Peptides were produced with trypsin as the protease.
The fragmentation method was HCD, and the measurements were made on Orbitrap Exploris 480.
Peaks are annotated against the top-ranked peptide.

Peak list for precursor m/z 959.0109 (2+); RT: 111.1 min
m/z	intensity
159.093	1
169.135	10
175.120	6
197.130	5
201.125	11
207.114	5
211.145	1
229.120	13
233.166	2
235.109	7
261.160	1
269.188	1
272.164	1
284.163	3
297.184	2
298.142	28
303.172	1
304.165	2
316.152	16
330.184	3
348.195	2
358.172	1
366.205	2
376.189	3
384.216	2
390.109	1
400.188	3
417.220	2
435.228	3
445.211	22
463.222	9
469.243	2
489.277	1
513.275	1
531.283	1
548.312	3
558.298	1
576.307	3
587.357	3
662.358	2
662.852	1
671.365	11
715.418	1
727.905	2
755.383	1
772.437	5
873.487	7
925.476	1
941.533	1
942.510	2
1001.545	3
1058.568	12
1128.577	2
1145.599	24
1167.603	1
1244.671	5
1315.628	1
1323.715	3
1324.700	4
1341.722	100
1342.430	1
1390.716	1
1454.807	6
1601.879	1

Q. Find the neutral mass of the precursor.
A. (m/z − 1.00728) × 2 = 1916.007 Da.

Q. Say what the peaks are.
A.
175.120 y1+
304.165 y2+
587.357 y5+
715.418 y6+
873.487 y8+
1001.545 y9+
1058.568 y10+
1244.671 y12+
1341.722 y13+
671.365 y13++
1454.807 y14+
727.905 y14++
1601.879 y15+
229.120 b2+
316.152 b3+
463.222 b4+
576.307 b5+
772.437 b7+
1145.599 b11+
1323.715 y13-H2O+
1324.700 y13-NH3+
662.358 y13-H2O++
662.852 y13-NH3++
298.142 b3-H2O+
445.211 b4-H2O+
558.298 b5-H2O+
201.125 a2+
435.228 a4+
548.312 a5+
169.135 int PV-CO
197.130 int PV
207.114 int SF-CO
211.145 int LP
233.166 int FL-CO
235.109 int SF
261.160 int FL
284.163 int PVS
330.184 int LSF-H2O
348.195 int LSF
469.243 int PVSGQ

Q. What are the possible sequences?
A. DLSFLPVSGQTGQGLLER 0.99

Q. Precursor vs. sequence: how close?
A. The m/z should be 959.0074 in theory, so the error is +3.6 ppm.

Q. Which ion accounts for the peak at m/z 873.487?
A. Peak m/z 873.487 -> y8+: the last 8 residues (TGQGLLER), charge 1+.

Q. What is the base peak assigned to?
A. The peak at m/z 1341.722 belongs to y13+, i.e. the last 13 residues (PVSGQTGQGLLER), charge 1+.

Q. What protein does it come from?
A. Eukaryotic peptide chain release factor GTP-binding subunit (692806, Q2F6A7), residues 360 to 377.